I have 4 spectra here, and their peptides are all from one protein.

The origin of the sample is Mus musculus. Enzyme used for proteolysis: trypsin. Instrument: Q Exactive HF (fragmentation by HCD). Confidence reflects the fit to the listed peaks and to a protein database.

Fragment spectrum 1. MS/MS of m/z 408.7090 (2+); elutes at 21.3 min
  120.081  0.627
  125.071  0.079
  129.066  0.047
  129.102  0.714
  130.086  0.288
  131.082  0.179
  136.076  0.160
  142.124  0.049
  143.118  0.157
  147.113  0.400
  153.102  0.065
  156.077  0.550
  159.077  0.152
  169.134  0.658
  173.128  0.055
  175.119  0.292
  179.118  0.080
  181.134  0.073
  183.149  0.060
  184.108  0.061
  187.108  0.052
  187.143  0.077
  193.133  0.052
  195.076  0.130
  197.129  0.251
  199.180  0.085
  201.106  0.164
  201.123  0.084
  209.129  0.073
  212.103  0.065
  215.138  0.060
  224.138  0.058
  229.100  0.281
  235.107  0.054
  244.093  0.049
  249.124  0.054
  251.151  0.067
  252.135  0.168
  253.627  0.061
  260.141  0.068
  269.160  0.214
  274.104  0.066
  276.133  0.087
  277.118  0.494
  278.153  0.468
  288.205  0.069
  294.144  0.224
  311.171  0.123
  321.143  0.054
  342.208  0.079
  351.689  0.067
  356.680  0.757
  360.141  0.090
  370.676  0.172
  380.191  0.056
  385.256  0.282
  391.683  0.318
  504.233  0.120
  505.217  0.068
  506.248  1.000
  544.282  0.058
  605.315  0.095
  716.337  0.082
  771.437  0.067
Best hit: NPVPMMK - 95%
Explained peaks:
| m/z | ion |
|---|---|
| 129.102 | y1-18 |
| 130.086 | y1-17 |
| 147.113 | y1 |
| 184.108 | a2 |
| 195.076 | b2-17 |
| 212.103 | b2 |
| 253.627 | y4^2 |
| 260.141 | y2-18 |
| 278.153 | y2 |
| 294.144 | b3-17 |
| 311.171 | b3 |
| 351.689 | y6^2 |
| 360.141 | int PMM |
| 506.248 | y4 |
| 605.315 | y5 |

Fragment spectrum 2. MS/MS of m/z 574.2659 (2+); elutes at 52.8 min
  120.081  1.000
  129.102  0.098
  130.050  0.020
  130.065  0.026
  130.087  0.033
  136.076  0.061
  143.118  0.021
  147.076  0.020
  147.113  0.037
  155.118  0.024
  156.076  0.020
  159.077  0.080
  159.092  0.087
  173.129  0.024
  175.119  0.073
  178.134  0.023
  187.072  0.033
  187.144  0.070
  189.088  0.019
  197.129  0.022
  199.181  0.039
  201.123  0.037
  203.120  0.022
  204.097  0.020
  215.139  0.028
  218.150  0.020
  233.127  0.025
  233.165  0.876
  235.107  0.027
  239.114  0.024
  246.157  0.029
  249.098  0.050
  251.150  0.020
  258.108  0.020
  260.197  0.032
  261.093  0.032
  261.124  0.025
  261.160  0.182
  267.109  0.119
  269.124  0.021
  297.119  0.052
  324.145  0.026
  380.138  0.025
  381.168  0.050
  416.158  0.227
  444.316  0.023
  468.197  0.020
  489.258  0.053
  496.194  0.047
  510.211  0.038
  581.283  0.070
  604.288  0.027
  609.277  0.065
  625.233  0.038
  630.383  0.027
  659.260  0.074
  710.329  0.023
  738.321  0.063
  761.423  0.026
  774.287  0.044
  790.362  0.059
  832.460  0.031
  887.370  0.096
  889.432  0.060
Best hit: FILDGWHEM - 95%
Explained peaks:
| m/z | ion |
|---|---|
| 120.081 | immonium F |
| 159.092 | immonium W |
| 233.165 | a2 |
| 239.114 | int HE-28 |
| 249.098 | int HE-18 |
| 261.093 | y2-18 |
| 261.160 | b2 |
| 267.109 | int HE |
| 324.145 | int WH |
| 381.168 | int GWH |
| 416.158 | y3 |
| 496.194 | int DGWH |
| 510.211 | int GWHE |
| 659.260 | y5 |
| 774.287 | y6 |
| 887.370 | y7 |

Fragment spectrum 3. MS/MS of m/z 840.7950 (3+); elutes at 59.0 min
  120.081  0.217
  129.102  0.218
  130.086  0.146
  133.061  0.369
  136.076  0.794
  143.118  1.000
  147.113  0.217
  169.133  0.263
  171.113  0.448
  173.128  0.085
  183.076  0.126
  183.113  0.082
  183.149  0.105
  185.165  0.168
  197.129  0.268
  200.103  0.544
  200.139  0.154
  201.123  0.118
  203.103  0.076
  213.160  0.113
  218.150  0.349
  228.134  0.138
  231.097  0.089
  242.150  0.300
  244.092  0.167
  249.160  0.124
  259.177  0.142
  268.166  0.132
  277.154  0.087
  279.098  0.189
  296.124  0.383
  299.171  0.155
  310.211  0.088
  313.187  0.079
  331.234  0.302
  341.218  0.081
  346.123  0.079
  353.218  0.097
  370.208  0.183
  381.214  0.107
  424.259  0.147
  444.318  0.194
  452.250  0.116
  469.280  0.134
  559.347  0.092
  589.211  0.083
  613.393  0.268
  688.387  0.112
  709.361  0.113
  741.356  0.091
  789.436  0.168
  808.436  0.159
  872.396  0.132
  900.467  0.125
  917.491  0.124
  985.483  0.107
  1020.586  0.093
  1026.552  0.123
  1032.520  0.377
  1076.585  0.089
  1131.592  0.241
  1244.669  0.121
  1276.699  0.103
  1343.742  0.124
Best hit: GIAQVAAATGHTVVLVDQTEDILAK - 99%
Explained peaks:
| m/z | ion |
|---|---|
| 129.102 | y1-18 |
| 130.086 | y1-17 |
| 143.118 | a2 |
| 147.113 | y1 |
| 171.113 | b2 |
| 185.165 | int VL-28 |
| 200.103 | int AQ |
| 200.139 | y2-18 |
| 201.123 | y2-17 |
| 203.103 | int TE-28 |
| 213.160 | int VL |
| 218.150 | y2 |
| 228.134 | int QV |
| 231.097 | int TE |
| 242.150 | b3 |
| 244.092 | int DQ |
| 299.171 | int AQV |
| 313.187 | int IAQ |
| 331.234 | y3 |
| 346.123 | int TED |
| 370.208 | b4 |
| 444.318 | y4 |
| 452.250 | b5-17 |
| 469.280 | b5 |
| 559.347 | y5 |
| 688.387 | y6 |
| 789.436 | y7 |
| 900.467 | y8-17 |
| 917.491 | y8 |
| 1026.552 | y20^2 |
| 1032.520 | y9 |
| 1131.592 | y10 |
| 1244.669 | y11 |
| 1276.699 | b14 |
| 1343.742 | y12 |

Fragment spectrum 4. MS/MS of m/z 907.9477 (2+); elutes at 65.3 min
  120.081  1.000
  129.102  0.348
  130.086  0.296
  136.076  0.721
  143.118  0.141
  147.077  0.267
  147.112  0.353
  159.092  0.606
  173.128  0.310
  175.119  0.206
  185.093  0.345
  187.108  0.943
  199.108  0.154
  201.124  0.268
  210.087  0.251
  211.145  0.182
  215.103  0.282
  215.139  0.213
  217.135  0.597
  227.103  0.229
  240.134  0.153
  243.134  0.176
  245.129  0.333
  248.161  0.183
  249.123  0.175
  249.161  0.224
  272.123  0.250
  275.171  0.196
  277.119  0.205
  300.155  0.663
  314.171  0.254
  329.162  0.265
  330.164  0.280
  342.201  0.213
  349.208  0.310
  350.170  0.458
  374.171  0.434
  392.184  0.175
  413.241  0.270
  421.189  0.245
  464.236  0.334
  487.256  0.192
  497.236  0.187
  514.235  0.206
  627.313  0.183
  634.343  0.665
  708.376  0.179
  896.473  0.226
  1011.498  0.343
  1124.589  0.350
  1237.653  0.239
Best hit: M(ox)GPFELLDYVGLDTTK - 98%
Explained peaks:
| m/z | ion |
|---|---|
| 120.081 | immonium F |
| 129.102 | y1-18 |
| 130.086 | y1-17 |
| 136.076 | immonium Y |
| 147.112 | y1 |
| 248.161 | y2 |
| 330.164 | int LDT |
| 342.201 | int LLD |
| 349.208 | y3 |
| 374.171 | int PFE |
| 392.184 | int LDY |
| 464.236 | y4 |
| 487.256 | int PFEL |
| 627.313 | b6-64 |
| 634.343 | y6 |
| 896.473 | y8 |
| 1011.498 | y9 |
| 1124.589 | y10 |
| 1237.653 | y11 |

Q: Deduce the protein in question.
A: Hydroxyacyl-coenzyme A dehydrogenase, mitochondrial (Hadh, Q61425).

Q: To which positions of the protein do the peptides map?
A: GIAQVAAATGHTVVLVDQTEDILAK (41-65), NPVPMMK (173-179), MGPFELLDYVGLDTTK (256-271), FILDGWHEM (272-280).

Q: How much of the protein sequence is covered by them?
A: Sequence coverage: 57/314 residues, 18%.